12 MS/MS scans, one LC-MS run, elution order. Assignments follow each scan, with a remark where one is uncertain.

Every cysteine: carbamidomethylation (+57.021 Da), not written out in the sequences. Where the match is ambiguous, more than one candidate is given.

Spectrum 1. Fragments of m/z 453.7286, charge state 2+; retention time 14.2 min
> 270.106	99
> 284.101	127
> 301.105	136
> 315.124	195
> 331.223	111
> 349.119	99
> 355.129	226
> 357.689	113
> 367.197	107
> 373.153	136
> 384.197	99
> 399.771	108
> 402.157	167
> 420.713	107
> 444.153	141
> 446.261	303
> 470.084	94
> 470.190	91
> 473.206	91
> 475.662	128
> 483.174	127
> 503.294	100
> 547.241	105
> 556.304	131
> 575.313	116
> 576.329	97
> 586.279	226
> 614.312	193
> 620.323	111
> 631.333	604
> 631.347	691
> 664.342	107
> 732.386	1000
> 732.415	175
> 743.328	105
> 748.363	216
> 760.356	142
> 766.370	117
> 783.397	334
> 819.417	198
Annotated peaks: 446.26 = y4, 631.35 = y6 +GQ, 732.39 = y7 +T, 819.42 = y8 +S, 760.36 = b8, 556.30 = y5-18, 614.31 = y6-17, 357.69 = y7-18^2, 315.12 = b4-18, 743.33 = b8-17
Shortlist:
1) SSTGQDALK [99%]
Formula: C36H63N11O16; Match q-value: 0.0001; Source protein: ABC transporter ATP-binding protein (CCNA_03408, A0A0H3CC83)

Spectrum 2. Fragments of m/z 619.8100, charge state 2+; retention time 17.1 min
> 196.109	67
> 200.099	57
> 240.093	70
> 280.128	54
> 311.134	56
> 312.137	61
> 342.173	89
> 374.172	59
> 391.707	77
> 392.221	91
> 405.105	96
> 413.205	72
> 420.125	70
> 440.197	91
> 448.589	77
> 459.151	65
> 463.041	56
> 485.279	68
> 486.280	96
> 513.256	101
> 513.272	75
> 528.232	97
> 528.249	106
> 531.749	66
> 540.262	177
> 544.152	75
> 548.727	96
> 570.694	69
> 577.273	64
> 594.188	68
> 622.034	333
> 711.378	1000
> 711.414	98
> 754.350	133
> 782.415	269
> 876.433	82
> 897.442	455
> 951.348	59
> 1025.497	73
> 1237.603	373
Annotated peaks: 485.28 = y5, 711.38 = y7 +PE, 782.42 = y8 +A, 391.71 = y8^2, 897.44 = y9 +D, 1025.50 = y10 +Q, 513.26 = y10^2, 342.17 = b4, 528.25 = b6 +DA, 754.35 = b8 +PE, 540.26 = y11-17^2, 196.11 = b3-18
Shortlist:
1) AAAQDAPEPVGGR [80%]
2) other [20%]

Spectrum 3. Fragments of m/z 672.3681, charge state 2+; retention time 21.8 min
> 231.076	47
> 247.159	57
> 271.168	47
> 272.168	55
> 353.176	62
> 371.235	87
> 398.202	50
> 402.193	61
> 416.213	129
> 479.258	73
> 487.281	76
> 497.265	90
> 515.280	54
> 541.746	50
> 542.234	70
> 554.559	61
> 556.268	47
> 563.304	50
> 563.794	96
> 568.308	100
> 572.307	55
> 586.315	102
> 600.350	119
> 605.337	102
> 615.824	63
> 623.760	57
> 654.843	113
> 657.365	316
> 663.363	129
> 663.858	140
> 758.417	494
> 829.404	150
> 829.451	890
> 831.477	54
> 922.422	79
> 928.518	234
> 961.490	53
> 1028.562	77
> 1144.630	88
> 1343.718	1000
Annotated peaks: 272.17 = y2 +PR, 371.24 = y3 +V, 600.35 = y5 +TQ, 657.37 = y6 +G, 758.42 = y7 +T, 829.45 = y8 +A, 928.52 = y9 +V, 572.31 = y12^2 +GGT, 615.82 = y13^2 +S, 416.21 = b5, 515.28 = b6 +V, 586.32 = b7 +A, 563.30 = y12-18^2, 563.79 = y12-17^2, 398.20 = b5-18, 497.27 = b6-18, 568.31 = b7-18, 663.36 = precursor-18^2, 663.86 = precursor-17^2, 1343.72 = precursor
Shortlist:
1) LSGGTVATGTQVPR [99%]
Formula: C56H98N18O20; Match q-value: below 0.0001; Source protein: TonB-dependent receptor (CCNA_00185, A0A0H3C662)

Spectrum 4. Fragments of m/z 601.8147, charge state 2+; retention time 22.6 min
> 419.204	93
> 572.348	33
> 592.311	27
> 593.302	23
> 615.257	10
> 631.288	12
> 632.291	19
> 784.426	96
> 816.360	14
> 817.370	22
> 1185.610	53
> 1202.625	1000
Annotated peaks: 572.35 = y5, 784.43 = y7 +PD, 419.20 = b3 +RFD, 816.36 = b7, 593.30 = precursor-17^2, 1202.63 = precursor
Shortlist:
1) RFDPDGQVIR [90%]
Formula: C52H83N17O16; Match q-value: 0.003; Source protein: Flagellar M-ring protein (fliF, Q04954)

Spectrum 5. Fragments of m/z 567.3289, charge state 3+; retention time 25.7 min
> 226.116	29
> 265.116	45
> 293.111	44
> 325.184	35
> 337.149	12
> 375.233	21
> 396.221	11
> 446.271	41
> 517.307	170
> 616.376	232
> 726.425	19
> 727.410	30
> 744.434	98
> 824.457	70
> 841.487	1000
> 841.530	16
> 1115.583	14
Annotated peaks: 375.23 = y3 +ISR, 446.27 = y4 +A, 616.38 = y6 +LG, 744.43 = y7 +Q, 726.43 = y7-18, 727.41 = y7-17
Shortlist:
1) VGINRASVASQLGAISR picked at isotope +1 [90%]
Formula: C71H127N25O23; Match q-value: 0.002; Source protein: Glycosyltransferase family 1 protein (CCNA_03922, A0A0H3J1H3)

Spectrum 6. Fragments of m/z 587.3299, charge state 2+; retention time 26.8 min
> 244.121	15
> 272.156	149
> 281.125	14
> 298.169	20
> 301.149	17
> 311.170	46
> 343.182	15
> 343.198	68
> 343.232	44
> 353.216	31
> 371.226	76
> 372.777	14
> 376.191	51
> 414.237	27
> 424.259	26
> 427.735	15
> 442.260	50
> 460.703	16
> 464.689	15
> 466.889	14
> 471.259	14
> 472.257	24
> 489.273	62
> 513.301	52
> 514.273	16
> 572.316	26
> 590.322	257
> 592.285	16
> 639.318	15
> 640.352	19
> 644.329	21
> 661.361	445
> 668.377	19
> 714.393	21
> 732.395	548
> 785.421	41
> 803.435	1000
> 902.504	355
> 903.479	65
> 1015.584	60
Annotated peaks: 376.19 = y3 +SNR, 489.27 = y4 +L, 590.32 = y5 +T, 661.36 = y6 +A, 732.40 = y7 +A, 803.44 = y8 +A, 902.50 = y9 +V, 1015.58 = y10 +I, 272.16 = b3 +SAI, 371.23 = b4 +V, 442.26 = b5 +A, 513.30 = b6 +A, 471.26 = y4-18, 472.26 = y4-17, 572.32 = y5-18, 644.33 = y6-17, 714.39 = y7-18, 785.42 = y8-18, 353.22 = b4-18, 424.26 = b5-18, 343.23 = a4
Shortlist:
1) SAIVAAATLSNR [99%]
Formula: C49H88N16O17; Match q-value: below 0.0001; Source protein: Chaperone protein ClpB (clpB, Q9A9T4)

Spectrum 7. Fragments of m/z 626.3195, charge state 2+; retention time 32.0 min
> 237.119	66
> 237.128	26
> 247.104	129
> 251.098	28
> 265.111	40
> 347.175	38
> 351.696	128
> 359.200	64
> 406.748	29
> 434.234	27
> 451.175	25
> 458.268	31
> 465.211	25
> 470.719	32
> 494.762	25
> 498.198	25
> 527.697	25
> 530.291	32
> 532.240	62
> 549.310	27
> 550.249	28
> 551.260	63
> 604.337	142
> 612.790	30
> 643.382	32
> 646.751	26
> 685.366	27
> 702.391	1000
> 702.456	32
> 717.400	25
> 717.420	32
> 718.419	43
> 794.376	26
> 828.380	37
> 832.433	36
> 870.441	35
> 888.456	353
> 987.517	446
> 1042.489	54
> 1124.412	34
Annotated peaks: 359.20 = y3 +SPR, 458.27 = y4 +V, 702.39 = y6 +PF, 351.70 = y6^2, 888.46 = y8 +GQ[+0.9840], 987.52 = y9 +V, 550.25 = b5, 794.38 = b7 +PF, 685.37 = y6-17, 870.44 = y8-18, 247.10 = b2-18, 532.24 = b5-18, 237.12 = a2
Shortlist:
1) YTVGQ[+0.9840]PFVSPR [98%]
Formula: C58H86N14O17; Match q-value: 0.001; Source protein: Citrate synthase (CCNA_01983, A0A0H3C985)

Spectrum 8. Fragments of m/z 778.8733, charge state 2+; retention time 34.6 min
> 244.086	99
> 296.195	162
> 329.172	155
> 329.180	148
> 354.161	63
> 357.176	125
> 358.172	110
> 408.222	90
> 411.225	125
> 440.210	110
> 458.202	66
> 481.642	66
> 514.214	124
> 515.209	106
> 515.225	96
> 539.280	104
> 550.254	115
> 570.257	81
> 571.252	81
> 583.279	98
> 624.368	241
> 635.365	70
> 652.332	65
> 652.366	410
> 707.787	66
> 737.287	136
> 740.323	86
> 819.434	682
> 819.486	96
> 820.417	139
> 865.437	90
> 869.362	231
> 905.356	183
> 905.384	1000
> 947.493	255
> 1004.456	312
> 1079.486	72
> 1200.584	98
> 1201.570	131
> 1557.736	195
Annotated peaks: 905.38 = y10, 1004.46 = y11 +V, 1200.58 = y13 +PV, 357.18 = b4, 652.37 = b7 +PVV, 329.18 = a4, 624.37 = a7, 296.20 = int(PVV)
Shortlist:
1) DAGIPVVPGSDGGVSTE [60%]
2) other [40%]

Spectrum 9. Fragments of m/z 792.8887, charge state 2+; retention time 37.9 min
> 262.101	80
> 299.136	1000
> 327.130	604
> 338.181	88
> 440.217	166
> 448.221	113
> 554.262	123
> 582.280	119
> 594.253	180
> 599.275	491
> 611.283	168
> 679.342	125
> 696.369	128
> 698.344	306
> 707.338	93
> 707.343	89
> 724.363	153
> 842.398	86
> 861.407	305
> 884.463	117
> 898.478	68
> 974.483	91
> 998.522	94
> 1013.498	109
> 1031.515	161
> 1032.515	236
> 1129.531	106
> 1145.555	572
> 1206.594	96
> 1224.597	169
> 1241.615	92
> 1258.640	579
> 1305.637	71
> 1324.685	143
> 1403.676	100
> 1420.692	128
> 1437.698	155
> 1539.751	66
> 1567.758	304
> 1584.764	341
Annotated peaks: 262.10 = y2 +NE, 599.28 = y5 +HTV, 698.34 = y6 +V, 861.41 = y7 +Y, 974.48 = y8 +L, 1031.52 = y9 +G, 1145.56 = y10 +N, 1258.64 = y11 +L, 327.13 = b2 +YY, 440.22 = b3 +L, 554.26 = b4 +N, 611.28 = b5 +G, 724.36 = b6 +L, 1224.60 = b10, 1437.70 = b12 +VN, 1013.50 = y9-18, 1241.62 = y11-17, 1403.68 = y12-18, 594.25 = b5-17, 707.34 = b6-17, 1206.59 = b10-18, 1305.64 = b11-18, 1420.69 = b12-17, 299.14 = a2, 696.37 = a6, 1584.76 = precursor, 338.18 = int(VHT), 448.22 = int(YLNG)
Shortlist:
1) YYLNGLYVHTVNE [99%]
Formula: C74H105N17O22; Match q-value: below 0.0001; Source protein: Beta sliding clamp (dnaN, B8GXP6)

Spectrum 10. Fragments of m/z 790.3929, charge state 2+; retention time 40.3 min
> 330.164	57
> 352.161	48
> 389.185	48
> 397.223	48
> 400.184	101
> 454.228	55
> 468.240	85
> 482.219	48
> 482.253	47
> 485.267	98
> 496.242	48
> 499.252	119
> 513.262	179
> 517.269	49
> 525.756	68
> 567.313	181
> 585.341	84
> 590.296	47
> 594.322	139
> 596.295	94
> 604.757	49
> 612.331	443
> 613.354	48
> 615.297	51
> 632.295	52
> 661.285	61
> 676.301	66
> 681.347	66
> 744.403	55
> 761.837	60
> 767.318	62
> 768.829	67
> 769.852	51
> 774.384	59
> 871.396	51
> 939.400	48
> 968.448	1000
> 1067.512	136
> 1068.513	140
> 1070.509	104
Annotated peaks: 871.40 = y7, 968.45 = y8 +P, 1067.51 = y9 +V, 400.18 = b4, 513.26 = b5 +L, 612.33 = b6 +V, 525.76 = y9-17^2, 496.24 = b5-17, 594.32 = b6-18, 485.27 = a5, 1068.51 = y9 iso1
Shortlist:
1) LGNDLVPDYMTSVR [85%]
2) other [15%]
Formula: C68H110N18O23S; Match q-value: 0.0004; Source protein: L-sorbosone dehydrogenase (CCNA_00817, A0A0H3C4N5)

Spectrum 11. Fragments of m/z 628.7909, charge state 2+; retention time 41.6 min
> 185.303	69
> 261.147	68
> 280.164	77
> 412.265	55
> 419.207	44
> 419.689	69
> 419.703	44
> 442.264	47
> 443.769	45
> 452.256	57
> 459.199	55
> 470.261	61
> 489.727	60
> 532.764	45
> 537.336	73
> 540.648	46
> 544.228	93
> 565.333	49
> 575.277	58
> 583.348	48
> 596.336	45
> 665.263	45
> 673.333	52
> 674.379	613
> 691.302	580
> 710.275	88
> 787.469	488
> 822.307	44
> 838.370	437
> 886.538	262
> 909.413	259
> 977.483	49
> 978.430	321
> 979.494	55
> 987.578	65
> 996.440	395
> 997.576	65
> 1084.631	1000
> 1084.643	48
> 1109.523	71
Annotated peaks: 261.15 = y2 +LE, 691.30 = b6, 838.37 = b7 +F, 419.69 = b7^2, 909.41 = b8 +A, 996.44 = b9 +S, 1109.52 = b10 +L, 978.43 = b9-18
Shortlist:
1) KADNDFFASLE [99%]
Formula: C56H81N13O20; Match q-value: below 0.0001; Source protein: TolA protein (tolA, A0A0H3CD06)

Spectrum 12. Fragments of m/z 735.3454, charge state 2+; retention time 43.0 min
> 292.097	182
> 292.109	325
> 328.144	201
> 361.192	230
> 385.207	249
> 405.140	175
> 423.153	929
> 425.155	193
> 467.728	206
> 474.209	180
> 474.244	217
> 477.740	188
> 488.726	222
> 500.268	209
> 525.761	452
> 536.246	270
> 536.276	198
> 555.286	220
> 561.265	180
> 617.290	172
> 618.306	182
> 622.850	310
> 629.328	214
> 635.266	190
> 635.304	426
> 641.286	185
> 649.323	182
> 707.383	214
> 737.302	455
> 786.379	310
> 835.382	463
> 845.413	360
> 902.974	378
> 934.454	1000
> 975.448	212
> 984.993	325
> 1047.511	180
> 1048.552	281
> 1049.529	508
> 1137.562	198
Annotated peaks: 292.11 = y3 +GSE, 423.15 = y4 +M, 536.25 = y5 +I, 635.30 = y6 +V, 835.38 = b8, 934.45 = b9 +V, 405.14 = y4-18, 617.29 = y6-18, 385.21 = int(DGLV)
Shortlist:
1) VAYTDDGLVIMGSE [85%]
2) other [15%]
Formula: C63H100N14O24S; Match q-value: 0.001; Source protein: Glutamate synthase [NADPH] large chain (gltB, A0A0H3CDU5)

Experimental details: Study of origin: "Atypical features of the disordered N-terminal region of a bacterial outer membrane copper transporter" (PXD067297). Material from Caulobacter vibrioides NA1000 was analysed. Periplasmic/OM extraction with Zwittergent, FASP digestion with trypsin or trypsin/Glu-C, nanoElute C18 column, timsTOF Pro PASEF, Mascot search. Sample conditions: strain: NA1000; medium: PYE. Proteins were subjected to digestion with trypsin. Instrument used: timsTOF Pro.